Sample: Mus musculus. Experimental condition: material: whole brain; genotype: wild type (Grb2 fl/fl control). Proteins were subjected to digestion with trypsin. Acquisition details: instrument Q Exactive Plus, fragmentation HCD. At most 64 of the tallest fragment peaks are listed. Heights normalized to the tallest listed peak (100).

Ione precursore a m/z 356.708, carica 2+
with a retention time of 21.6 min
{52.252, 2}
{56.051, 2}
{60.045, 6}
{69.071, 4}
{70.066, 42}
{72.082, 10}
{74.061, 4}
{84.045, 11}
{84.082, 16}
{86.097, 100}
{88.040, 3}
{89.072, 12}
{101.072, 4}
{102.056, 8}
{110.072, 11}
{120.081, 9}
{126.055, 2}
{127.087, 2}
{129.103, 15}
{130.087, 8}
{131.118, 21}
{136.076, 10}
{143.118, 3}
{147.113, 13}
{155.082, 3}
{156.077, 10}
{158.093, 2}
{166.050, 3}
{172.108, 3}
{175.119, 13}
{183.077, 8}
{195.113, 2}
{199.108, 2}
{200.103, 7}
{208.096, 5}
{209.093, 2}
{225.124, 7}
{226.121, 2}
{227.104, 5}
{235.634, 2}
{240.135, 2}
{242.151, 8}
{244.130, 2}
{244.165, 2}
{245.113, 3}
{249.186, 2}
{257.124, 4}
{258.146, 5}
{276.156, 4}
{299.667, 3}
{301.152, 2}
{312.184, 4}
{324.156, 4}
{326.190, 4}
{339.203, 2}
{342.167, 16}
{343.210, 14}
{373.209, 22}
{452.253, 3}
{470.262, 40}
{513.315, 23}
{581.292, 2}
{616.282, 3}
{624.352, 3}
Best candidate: AQGIPAR (confidence 0.90)
Modified residues: none
Elemental formula: C30H53N11O9
Calculated mass: 711.4028 Da
Share of listed intensity explained: 41%
Bond coverage: 4 of 6
Source protein: Craniofacial development protein 1 (Cfdp1, O88271)
Location: 55-61
Protein's organism: Mus musculus
Measured neutral mass: 711.401 Da
Stretches of unproven order: A1-Q2, P5-A6
Annotated peaks:
mz,ion
70.066,imm(P)
84.045,imm(Q-NH3)
86.097,imm(L/I)
101.072,imm(Q)
158.093,y1-NH3
172.108,a2
175.119,y1
183.077,b2-NH3
200.103,b2
257.124,b3
339.203,int(GIPA)
343.210,y3
513.315,y5
624.352,y6-NH3